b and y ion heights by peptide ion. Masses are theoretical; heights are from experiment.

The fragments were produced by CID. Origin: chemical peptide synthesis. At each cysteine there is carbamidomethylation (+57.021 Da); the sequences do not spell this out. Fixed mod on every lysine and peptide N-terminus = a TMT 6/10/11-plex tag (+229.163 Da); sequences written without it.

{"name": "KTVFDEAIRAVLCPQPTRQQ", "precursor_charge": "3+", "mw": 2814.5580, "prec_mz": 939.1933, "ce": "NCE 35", "x": [431.236,467.810,525.323,587.428,589.845,613.819,625.363,629.337,649.338,681.905,688.476,727.388,757.395,759.956,783.930,787.544,795.474,819.449,845.009,854.448,883.970,901.551,981.566,1014.479,1030.092,1049.640,1064.552,1094.122,1115.076,1127.563,1142.648,1178.682,1193.172,1226.631,1249.719,1271.222,1297.668,1335.252,1362.803,1766.933], "height": [10,10,80,80,50,20,70,50,10,40,40,30,30,90,40,160,40,350,160,210,1000,120,70,100,20,490,60,140,130,140,20,80,40,60,50,50,80,70,30,10], "label": ["y_3","b_4^2","b_5^2","b_1","b_6^2","y_10^2","b_7^2","y_5","y_11^2","b_8^2","b_2","y_12^2","y_6","b_9^2","y_13^2","b_3","b_10^2","y_14^2","b_11^2","y_7","y_15^2","b_12^2","b_13^2","y_8","b_14^2","b_5","y_18^2","b_15^2","y_19^2","y_9","b_16^2","b_6","b_17^2","y_10","b_7","b_18^2","y_11","b_19^2","b_8","y_15"]}

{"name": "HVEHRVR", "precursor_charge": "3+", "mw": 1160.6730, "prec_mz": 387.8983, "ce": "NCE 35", "x": [175.119,274.187,284.177,298.174,348.699,366.703,367.229,398.233,430.288,444.754,466.298,494.288,567.347,595.340], "height": [70,40,1000,20,10,30,90,20,20,90,60,70,30,310], "label": ["y_1","y_2","y_4^2","b_3^2","y_5^2","b_4^2","b_1","y_6^2","y_3","b_5^2","b_2","b_6^2","y_4","b_3"]}

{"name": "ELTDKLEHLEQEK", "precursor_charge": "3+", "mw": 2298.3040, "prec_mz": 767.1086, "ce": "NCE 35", "x": [317.192,359.213,376.276,472.297,505.318,506.785,523.318,571.306,573.345,579.860,633.377,644.382,688.371,712.911,762.419,806.477,833.974,863.991,875.504,898.004,914.514,962.525,971.057,1012.562,1045.629,1141.605,1158.714,1254.689,1287.756], "height": [12,96,349,60,145,108,145,24,36,120,253,819,626,940,36,1000,229,36,277,205,145,277,108,265,36,48,108,36,108], "label": ["y_3^2","b_1","y_1","b_2","y_2","y_6^2","b_5^2","y_7^2","b_3","b_6^2","y_3","b_7^2","b_4","b_8^2","y_4","y_9^2","b_10^2","y_10^2","y_5","b_11^2","y_11^2","b_12^2","y_12^2","y_6","b_5","y_7","b_6","y_8","b_7"]}

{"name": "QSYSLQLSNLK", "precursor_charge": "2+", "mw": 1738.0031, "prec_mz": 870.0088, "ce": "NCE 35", "x": [358.229,376.276,402.263,445.261,489.360,603.403,608.324,647.882,690.435,691.398,695.356,803.519,808.440,931.577,936.499,1044.661,1049.583,1131.693,1136.615,1250.658,1294.757,1363.742,1381.789], "height": [430,630,30,320,360,370,390,20,1000,630,620,720,480,500,980,380,530,620,240,300,250,380,660], "label": ["b_1","y_1","y_5^2","b_2","y_2","y_3","b_3","y_9^2","y_4","y_10^2","b_4","y_5","b_5","y_6","b_6","y_7","b_7","y_8","b_8","b_9","y_9","b_10","y_10"]}

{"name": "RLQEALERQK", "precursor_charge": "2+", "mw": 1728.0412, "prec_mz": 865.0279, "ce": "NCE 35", "x": [376.276,386.271,470.793,487.303,499.355,504.334,551.825,613.364,615.854,627.414,660.435,672.396,677.394,756.457,789.478,827.494,902.562,940.578,973.599,1069.620,1102.642,1225.721,1230.700,1343.784,1353.780], "height": [219,219,24,73,49,244,49,268,73,146,1000,49,244,708,146,171,73,122,805,732,98,122,98,342,98], "label": ["y_1","b_1","b_6^2","y_6^2","b_2","y_2","y_7^2","b_8^2","y_8^2","b_3","y_3","y_9^2","b_9^2","b_4","y_4","b_5","y_5","b_6","y_6","b_7","y_7","b_8","y_8","y_9","b_9"]}

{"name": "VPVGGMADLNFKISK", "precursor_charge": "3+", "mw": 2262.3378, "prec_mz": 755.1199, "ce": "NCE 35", "x": [329.239,376.276,463.308,467.328,525.360,540.863,576.392,582.381,597.884,639.403,654.426,711.940,841.480,844.484,870.000,901.026,919.534,933.650,944.542,956.507,968.061,1080.718,1194.761,1307.845], "height": [120,30,40,10,10,20,40,10,20,10,270,20,30,40,120,20,30,30,20,80,1000,10,10,20], "label": ["b_1","y_1","y_2","y_4^2","b_3","y_5^2","y_3","b_4","y_6^2","b_5","y_7^2","y_8^2","b_7","b_12^2","y_12^2","b_13^2","y_13^2","y_4","b_14^2","b_8","y_14^2","y_5","y_6","y_7"]}

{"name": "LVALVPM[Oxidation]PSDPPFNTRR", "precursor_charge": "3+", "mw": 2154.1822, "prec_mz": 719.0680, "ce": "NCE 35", "x": [343.254,347.193,395.720,442.323,444.246,513.360,626.444,667.320,693.379,725.512,790.432,857.441,887.485,906.975,969.600,991.043,1268.712], "height": [20,10,60,10,1000,20,50,10,20,130,10,10,30,30,20,20,220], "label": ["b_1","y_5^2","y_6^2","b_2","y_7^2","b_3","b_4","y_11^2","y_5","b_5","y_6","y_15^2","y_7","y_16^2","b_7","b_16^2","b_10"]}

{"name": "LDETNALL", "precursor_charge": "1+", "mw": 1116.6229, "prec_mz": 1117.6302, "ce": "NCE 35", "x": [343.254,458.281,587.324,660.356,688.371,802.414,873.452,986.536], "height": [20,180,100,20,90,290,750,1000], "label": ["b_1","b_2","b_3","y_6","b_4","b_5","b_6","b_7"]}

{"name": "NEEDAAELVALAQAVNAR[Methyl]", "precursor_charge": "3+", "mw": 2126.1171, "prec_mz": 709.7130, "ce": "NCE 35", "x": [260.172,344.213,374.215,428.754,464.272,473.283,513.806,544.320,570.348,602.298,634.870,670.388,672.379,717.325,743.416,763.420,788.362,856.500,859.399,892.463,927.537,988.442,1026.605,1101.526,1200.595,1271.632,1384.716], "height": [82,61,306,61,61,674,306,531,61,265,245,327,1000,82,510,122,82,224,82,408,163,306,61,82,82,41,20], "label": ["y_2","b_1","y_3","y_8^2","y_9^2","y_4","y_10^2","y_5","y_11^2","b_3","y_12^2","y_13^2","y_6","b_4","y_7","y_15^2","b_5","y_8","b_6","y_17^2","y_9","b_7","y_10","b_8","b_9","b_10","b_11"]}

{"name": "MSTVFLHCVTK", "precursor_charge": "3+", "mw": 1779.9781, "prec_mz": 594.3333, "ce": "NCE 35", "x": [361.211,368.715,376.276,437.244,477.323,493.786,523.289,549.290,567.321,576.392,603.304,648.359,652.838,667.379,703.362,710.895,736.422,795.427,873.481,908.511,986.565,1045.570], "height": [20,20,220,270,790,60,560,50,50,670,410,210,290,20,100,30,1000,490,160,960,20,40], "label": ["b_1","y_4^2","y_1","y_5^2","y_2","y_6^2","b_7^2","b_3","y_7^2","y_3","b_8^2","b_4","b_9^2","y_9^2","b_10^2","y_10^2","y_4","b_5","y_5","b_6","y_6","b_7"]}

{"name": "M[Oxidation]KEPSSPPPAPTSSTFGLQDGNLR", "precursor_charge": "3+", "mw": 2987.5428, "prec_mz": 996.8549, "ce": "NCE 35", "x": [432.257,459.267,560.791,567.815,574.294,616.341,664.868,698.347,702.353,734.464,746.873,748.913,815.437,830.918,847.963,863.506,872.458,879.444,891.479,927.971,934.995,971.487,1019.527,1047.591,1059.053,1063.529,1087.564,1120.575,1134.623,1144.106,1207.607,1208.135,1231.676,1265.649,1294.639,1306.680,1395.686,1407.723,1492.739,1496.818,1563.776,1660.829,1757.882,1854.934], "height": [30,130,10,80,20,30,40,30,60,20,110,130,20,40,20,40,100,220,20,1000,30,30,50,50,30,10,20,20,330,40,30,40,10,160,30,20,10,10,240,50,20,60,80,30], "label": ["b_3^2","y_4","y_10^2","b_6^2","y_5","b_7^2","b_8^2","y_13^2","y_6","b_2","y_14^2","b_10^2","y_7","y_16^2","b_12^2","b_3","y_8","y_17^2","b_13^2","y_18^2","b_14^2","y_19^2","y_9","b_5","b_16^2","y_21^2","b_17^2","y_10","b_6","b_18^2","y_11","b_19^2","b_7","b_20^2","y_12","y_23^2","y_13","b_23^2","y_14","b_10","y_15","y_16","y_17","y_18"]}